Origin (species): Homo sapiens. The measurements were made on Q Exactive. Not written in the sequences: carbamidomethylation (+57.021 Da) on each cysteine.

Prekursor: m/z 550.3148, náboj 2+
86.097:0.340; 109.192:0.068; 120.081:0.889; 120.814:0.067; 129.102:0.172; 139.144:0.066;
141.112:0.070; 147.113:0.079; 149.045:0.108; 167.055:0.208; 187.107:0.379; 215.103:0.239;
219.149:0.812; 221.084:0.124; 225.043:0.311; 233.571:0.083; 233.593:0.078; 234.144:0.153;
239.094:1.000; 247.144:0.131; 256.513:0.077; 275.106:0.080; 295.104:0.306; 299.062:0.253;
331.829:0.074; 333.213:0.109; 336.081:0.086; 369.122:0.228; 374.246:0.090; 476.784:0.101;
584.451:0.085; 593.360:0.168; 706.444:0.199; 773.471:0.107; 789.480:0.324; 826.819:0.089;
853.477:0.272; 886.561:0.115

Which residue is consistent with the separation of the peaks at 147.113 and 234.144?
The peaks are 87.031 apart, matching serine (S) with residue mass 87.032.

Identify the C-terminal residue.
Lysine, K.

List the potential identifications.
FVM[Oxidation]LFLVSK
How sure: 99%

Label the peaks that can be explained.
- y1, 147.113
- y2, 234.144
- y3, 333.213
- y5, 593.360
- y6, 706.444
- y7, 853.477
- y8++, 476.784
- b2, 247.144
- y1-H2O, 129.102
- y7-CH4SO, 789.480
- a2, 219.149
- internal LFL, 374.246
- immonium L/I, 86.097
- immonium F, 120.081

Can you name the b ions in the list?
b2.

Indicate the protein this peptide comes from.
Transcription factor E2F7 (E2F7, Q96AV8), residues 294 to 302.

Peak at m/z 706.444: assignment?
The peak at m/z 706.444 comes from y6, that is, the last 6 residues (LFLVSK), charge 1+.